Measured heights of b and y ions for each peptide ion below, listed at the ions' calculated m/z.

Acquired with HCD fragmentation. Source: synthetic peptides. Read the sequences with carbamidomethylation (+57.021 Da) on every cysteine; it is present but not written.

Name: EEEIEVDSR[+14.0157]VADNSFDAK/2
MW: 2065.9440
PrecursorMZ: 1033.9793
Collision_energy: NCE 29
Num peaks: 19
147.113 150 y1
218.150 999 y2
259.092 90 b2
333.177 430 y3
388.135 370 b3
480.245 110 y4
501.219 110 b4
612.304 380 y11++
681.320 649 y6
719.352 190 y13++
840.415 170 y15++
844.357 120 b7
904.937 420 y16++
969.458 140 y17++
1200.574 110 b10
1223.601 470 y11
1386.638 579 b12
1437.697 120 y13
1849.809 360 b16

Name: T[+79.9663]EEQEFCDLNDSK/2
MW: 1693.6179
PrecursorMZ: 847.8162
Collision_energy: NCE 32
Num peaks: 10
147.113 170 y1
234.145 480 y2
349.172 270 y3
463.215 440 y4
576.299 470 y5
691.326 490 y6
851.356 759 y7
998.425 999 y8
1127.467 729 y9
1255.526 769 y10

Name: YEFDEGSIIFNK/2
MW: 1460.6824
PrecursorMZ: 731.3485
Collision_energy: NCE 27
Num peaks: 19
147.113 50 y1
261.156 200 y2
293.113 999 b2
408.224 410 y3
440.182 60 b3
521.308 240 y4
555.209 80 b4
585.295 60 y10++
634.392 80 y5
684.251 40 b5
721.424 90 y6
778.446 370 y7
828.305 20 b7
907.488 260 y8
941.389 30 b8
1022.515 410 y9
1054.473 20 b9
1169.584 839 y10
1298.626 90 y11

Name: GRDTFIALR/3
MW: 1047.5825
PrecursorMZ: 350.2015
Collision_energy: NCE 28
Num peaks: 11
175.119 200 y1
180.124 10 y3++
214.130 20 b2
236.666 20 y4++
288.203 160 y2
329.157 40 b3
359.240 999 y3
430.204 250 b4
472.324 380 y4
577.273 559 b5
690.357 30 b6

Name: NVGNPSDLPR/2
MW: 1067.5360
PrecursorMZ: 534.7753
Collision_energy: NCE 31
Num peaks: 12
175.119 20 y1
214.119 410 b2
271.140 80 b3
272.172 70 y2
342.687 130 y6++
385.183 50 b4
385.256 150 y3
500.283 30 y4
587.315 50 y5
684.367 729 y6
798.410 140 y7
855.432 999 y8

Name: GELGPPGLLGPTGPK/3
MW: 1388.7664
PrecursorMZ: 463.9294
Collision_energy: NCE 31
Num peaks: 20
147.113 269 y1
187.071 666 b2
244.166 269 y2
300.155 141 b3
301.187 359 y3
335.200 51 y7++
357.177 102 b4
402.235 51 y4
454.230 115 b5
468.779 128 y10++
499.287 256 y5
517.306 538 y11++
551.282 154 b6
556.309 999 y6
608.304 500 b7
669.393 320 y7
721.388 615 b8
782.477 38 y8
839.499 102 y9
936.551 359 y10

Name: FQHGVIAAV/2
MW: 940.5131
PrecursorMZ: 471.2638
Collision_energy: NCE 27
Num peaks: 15
118.086 739 y1
189.123 739 y2
260.160 100 y3
276.134 20 b2
341.687 40 b6++
373.245 20 y4
377.206 120 b7++
412.724 80 b8++
413.193 80 b3
470.215 120 b4
569.283 440 b5
666.393 10 y7
682.367 460 b6
753.404 999 b7
824.441 719 b8

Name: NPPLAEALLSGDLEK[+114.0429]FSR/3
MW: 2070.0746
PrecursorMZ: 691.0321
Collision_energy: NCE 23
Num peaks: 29
175.119 30 y1
212.103 240 b2
262.151 30 y2
309.156 20 b3
326.182 10 y4++
409.219 40 y3
422.240 20 b4
447.246 40 y6++
493.277 20 b5
504.759 20 y7++
533.270 50 y8++
576.786 140 y9++
633.328 50 y10++
651.357 50 y4
689.870 40 y11++
693.357 30 b7
725.388 50 y12++
780.400 90 y5
789.910 100 y13++
806.441 90 b8
825.428 140 y14++
881.970 70 y15++
893.484 30 y6
919.525 50 b9
930.497 999 y16++
979.023 30 y17++
1065.532 70 y8
1152.564 90 y9
1178.605 20 b12

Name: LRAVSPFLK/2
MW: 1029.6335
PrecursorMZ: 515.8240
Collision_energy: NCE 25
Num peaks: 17
147.113 849 y1
260.197 450 y2
270.192 70 b2
312.695 270 b6++
341.230 10 b3
386.229 110 b7++
407.265 20 y3
440.298 50 b4
442.771 150 b8++
459.282 20 y8++
504.318 130 y4
527.330 220 b5
591.350 70 y5
690.419 20 y6
761.456 130 y7
771.451 999 b7
884.535 849 b8

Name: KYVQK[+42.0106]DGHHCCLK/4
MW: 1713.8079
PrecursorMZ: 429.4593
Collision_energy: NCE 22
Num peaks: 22
147.113 30 y1
260.150 30 b4++
290.633 10 y4++
292.166 50 b2
304.471 70 y7+++
345.203 100 b5++
359.162 60 y5++
391.234 170 b3
399.515 150 y9+++
420.228 10 y3
427.692 60 y6++
442.201 140 y10+++
456.202 400 y7++
475.224 90 y11+++
513.716 999 y8++
519.293 140 b4
529.578 120 y12+++
580.258 50 y4
598.769 699 y9++
662.798 80 y10++
712.332 10 y11++
717.317 60 y5

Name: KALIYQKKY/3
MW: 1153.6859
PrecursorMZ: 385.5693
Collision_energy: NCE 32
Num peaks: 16
182.081 375 y1
200.139 104 b2
310.176 999 y2
313.223 708 b3
365.200 312 y5++
421.742 437 y6++
426.307 687 b4
438.271 916 y3
478.284 250 y7++
513.803 416 y8++
566.330 562 y4
589.371 125 b5
717.429 21 b6
729.393 895 y5
842.477 375 y6
845.524 42 b7

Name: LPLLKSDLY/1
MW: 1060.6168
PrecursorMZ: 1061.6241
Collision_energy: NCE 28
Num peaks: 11
211.144 180 b2
324.228 649 b3
437.312 430 b4
565.407 549 b5
625.319 480 y5
652.439 290 b6
738.403 300 y6
767.466 689 b7
851.487 60 y7
880.550 999 b8
948.540 170 y8